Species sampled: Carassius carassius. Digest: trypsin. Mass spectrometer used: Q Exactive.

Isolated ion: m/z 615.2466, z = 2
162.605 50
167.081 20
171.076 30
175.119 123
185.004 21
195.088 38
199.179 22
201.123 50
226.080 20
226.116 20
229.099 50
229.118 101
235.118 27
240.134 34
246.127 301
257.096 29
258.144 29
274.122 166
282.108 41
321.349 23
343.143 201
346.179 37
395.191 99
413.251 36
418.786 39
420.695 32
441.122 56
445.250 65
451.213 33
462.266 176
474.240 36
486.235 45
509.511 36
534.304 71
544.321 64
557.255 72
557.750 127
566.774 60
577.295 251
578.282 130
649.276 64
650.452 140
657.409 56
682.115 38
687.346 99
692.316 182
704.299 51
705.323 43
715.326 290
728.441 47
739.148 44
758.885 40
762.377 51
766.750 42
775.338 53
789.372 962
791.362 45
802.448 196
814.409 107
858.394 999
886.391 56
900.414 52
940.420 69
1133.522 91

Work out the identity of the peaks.
175.119  y1
462.266  y4
577.295  y5
692.316  y6
789.372  y7
395.191  y7++
274.122  b2
441.122  b3
858.394  y8-H3PO4
343.143  b3-H3PO4
246.127  a2
201.123  int. TV

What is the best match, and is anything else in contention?
C[Carbamidomethyl]LS[Phospho]PDDSTVR (0.99)

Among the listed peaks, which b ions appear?
b2 and b3.

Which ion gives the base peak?
The peak at m/z 858.394 belongs to y8-H3PO4, i.e. the last 8 residues (SPDDSTVR), charge 1+ after loss of phosphoric acid.

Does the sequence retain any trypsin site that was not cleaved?
None.

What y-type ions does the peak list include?
y1, y4, y5, y6 and y7.